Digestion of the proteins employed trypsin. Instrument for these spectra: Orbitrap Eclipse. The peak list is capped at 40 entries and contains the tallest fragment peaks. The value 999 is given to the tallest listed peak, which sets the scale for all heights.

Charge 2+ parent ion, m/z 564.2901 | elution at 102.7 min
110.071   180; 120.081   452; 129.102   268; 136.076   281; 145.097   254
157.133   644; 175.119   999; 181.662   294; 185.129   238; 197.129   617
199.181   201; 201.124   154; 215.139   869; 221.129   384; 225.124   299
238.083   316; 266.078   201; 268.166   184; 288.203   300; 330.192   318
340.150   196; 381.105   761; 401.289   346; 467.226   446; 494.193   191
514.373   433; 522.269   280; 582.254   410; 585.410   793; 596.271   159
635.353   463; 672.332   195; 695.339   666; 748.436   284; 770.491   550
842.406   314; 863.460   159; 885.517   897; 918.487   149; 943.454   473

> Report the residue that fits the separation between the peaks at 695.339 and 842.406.
A residue mass of 147.068, that of phenylalanine (F), matches the observed gap of 147.067.

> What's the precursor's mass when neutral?
The neutral mass is 1126.566 Da, from (m/z − 1.00728) × 2.

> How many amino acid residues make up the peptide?
A total of 9 residues.

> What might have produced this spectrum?
ALTFIDYER
Confidence: 0.99
Alternative assignments: nothing close

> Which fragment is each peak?
120.081 (immonium F) | 136.076 (immonium Y) | 157.133 (a2) | 175.119 (y1) | 185.129 (b2) | 268.166 (b3-H2O) | 467.226 (y3) | 582.254 (y4) | 695.339 (y5) | 842.406 (y6) | 943.454 (y7)
Looks chimeric with: ELDGQALLLR (2+, m/z 564.33): 288.203 (y2) | 401.289 (y3) | 514.373 (y4) | 585.410 (y5) | 770.491 (y7) | 885.517 (y8)